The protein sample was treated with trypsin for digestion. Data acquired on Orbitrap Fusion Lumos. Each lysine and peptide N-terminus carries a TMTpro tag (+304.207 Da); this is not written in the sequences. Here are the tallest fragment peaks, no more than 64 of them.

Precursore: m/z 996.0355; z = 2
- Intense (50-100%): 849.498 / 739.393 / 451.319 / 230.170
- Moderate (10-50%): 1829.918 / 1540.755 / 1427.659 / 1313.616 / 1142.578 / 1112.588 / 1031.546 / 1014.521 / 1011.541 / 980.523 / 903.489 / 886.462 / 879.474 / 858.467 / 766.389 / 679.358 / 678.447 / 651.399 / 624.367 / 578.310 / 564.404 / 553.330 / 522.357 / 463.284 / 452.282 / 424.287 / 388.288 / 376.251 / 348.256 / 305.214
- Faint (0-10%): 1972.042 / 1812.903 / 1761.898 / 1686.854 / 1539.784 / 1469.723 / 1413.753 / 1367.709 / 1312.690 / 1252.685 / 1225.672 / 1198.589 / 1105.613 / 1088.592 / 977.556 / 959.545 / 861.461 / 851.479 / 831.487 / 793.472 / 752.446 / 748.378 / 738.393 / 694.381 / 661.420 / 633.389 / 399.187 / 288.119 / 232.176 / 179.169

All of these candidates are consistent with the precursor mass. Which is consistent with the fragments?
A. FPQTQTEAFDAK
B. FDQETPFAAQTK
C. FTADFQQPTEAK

The answer is C.

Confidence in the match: 90%
Interpreted peaks: 451.32 [y1], 522.36 [y2], 651.40 [y3], 752.45 [y4], 849.50 [y5], 977.56 [y6], 1105.61 [y7], 1252.69 [y8], 1367.71 [y9], 1539.78 [y11], 452.28 [b1], 553.33 [b2], 624.37 [b3], 739.39 [b4], 886.46 [b5], 1014.52 [b6], 1142.58 [b7], 1469.72 [b10], 1540.76 [b11], 633.39 [y3-H2O], 831.49 [y5-H2O], 959.55 [y6-H2O], 1088.59 [y7-NH3], 424.29 [a1], 858.47 [a5], 288.12 [int. TAD], 399.19 [int. PTEA], 305.21 [cleaved tag]